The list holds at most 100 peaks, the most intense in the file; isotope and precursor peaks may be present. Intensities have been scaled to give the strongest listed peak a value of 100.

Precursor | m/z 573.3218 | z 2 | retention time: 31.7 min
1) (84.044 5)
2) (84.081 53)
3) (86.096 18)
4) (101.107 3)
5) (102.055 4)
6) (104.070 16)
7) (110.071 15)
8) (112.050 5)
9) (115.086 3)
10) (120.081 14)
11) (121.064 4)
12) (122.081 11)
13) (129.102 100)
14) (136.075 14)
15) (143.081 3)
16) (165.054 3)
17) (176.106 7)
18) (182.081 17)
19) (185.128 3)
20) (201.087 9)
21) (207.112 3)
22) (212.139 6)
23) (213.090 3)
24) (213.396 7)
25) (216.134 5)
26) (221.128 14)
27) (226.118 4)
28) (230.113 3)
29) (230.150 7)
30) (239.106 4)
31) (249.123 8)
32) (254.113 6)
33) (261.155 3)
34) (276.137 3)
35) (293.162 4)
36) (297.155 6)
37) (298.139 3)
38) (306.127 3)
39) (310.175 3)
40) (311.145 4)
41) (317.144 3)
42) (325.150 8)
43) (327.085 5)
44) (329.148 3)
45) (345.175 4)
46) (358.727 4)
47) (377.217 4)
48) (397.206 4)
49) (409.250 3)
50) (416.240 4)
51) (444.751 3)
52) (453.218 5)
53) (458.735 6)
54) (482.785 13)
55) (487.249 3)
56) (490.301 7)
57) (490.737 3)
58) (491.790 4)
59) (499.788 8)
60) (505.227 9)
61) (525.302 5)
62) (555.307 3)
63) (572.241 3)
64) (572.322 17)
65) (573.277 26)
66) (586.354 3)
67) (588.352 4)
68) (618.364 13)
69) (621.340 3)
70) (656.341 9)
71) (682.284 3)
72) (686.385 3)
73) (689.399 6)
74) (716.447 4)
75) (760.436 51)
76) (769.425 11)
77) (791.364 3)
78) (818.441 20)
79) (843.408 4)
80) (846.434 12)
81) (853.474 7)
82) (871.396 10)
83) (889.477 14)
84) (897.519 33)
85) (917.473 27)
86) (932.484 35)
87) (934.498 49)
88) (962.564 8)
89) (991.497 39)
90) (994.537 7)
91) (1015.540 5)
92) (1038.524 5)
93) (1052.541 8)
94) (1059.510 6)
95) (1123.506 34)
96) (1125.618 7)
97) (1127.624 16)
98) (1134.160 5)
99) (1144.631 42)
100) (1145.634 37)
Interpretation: FTKIMKSKY
Reliability: near certain
Mods: none; Chemical formula: C54H88N12O13S; Theoretical neutral mass: 1144.6315 Da; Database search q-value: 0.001; Source protein: Phospholipase D1 (PLD1, Q13393); Residues: 703-711; Protein's organism: Homo sapiens
Annotated peaks:
mz,ion
84.081,immonium K-NH3
86.096,immonium L/I
101.107,immonium K
120.081,immonium F
136.075,immonium Y
182.081,y1
221.128,a2
249.123,b2
310.175,y2
377.217,b3
397.206,y3
482.785,b8²⁺
490.301,b4
499.788,y8²⁺
525.302,y4
621.340,b5
656.341,y5
769.425,y6
897.519,y7
1145.634,precursor

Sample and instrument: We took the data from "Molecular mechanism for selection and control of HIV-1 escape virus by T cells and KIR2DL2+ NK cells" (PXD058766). Species in the dataset: Homo sapiens and Human immunodeficiency virus 1. Sample details: strain: CD4.221-C*12:02; material: B lymphoblastoid cells; treatment: HIV-1 NL4-3 infection; genotype: virus wild type; time: 3 days post infection; extract: HLA class I peptides (W6/32 immunoprecipitation); fraction: even fraction pool. The peptides went into the measurement without being digested by a protease. The measurements were made on Q Exactive HF.